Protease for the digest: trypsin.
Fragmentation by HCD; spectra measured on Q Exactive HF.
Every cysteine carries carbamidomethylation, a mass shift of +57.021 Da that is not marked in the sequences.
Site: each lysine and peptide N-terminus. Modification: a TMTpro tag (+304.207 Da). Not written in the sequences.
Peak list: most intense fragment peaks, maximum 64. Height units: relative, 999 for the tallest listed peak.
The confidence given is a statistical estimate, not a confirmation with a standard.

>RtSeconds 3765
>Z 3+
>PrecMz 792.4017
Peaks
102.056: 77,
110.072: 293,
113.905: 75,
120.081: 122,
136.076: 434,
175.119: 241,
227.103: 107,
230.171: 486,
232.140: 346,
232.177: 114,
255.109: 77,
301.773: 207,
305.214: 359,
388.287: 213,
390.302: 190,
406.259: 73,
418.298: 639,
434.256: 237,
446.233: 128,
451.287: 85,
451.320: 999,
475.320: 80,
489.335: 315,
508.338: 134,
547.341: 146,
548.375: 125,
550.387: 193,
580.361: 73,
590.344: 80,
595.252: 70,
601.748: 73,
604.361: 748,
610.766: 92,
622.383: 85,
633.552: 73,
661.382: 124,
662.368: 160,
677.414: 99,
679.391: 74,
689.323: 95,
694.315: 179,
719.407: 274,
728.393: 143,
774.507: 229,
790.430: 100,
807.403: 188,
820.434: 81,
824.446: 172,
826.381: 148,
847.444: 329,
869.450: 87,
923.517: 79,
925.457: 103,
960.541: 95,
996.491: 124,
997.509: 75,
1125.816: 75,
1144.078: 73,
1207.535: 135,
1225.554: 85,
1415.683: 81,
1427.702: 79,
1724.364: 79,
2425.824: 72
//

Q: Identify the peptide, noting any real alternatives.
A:
- EIN[Deamidated]GAGINASFAVHQDVDGR 95%

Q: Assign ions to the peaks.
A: intact tag (305.214), y(2) (232.140), b(6) (847.444), H immonium (110.072), y(1) (175.119), b(1) (434.256), b(3) (662.368), y(7) (826.381), b(2) (547.341), y(4) (446.233), y(9) (996.491), F immonium (120.081), y(8) (925.457), b(5) (790.430), b(7) (960.541), y(6) (689.323), y(13) (1415.683), E immonium (102.056), a(1) (406.259)

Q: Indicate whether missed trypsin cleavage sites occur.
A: None present.

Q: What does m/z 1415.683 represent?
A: The identity of the m/z 1415.683 peak is y(13): the last 13 residues (NASFAVHQDVDGR), charge 1+.

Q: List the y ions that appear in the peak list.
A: y1, y2, y4, y6, y7, y8, y9 and y13.

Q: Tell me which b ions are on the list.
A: b1, b2, b3, b5, b6 and b7.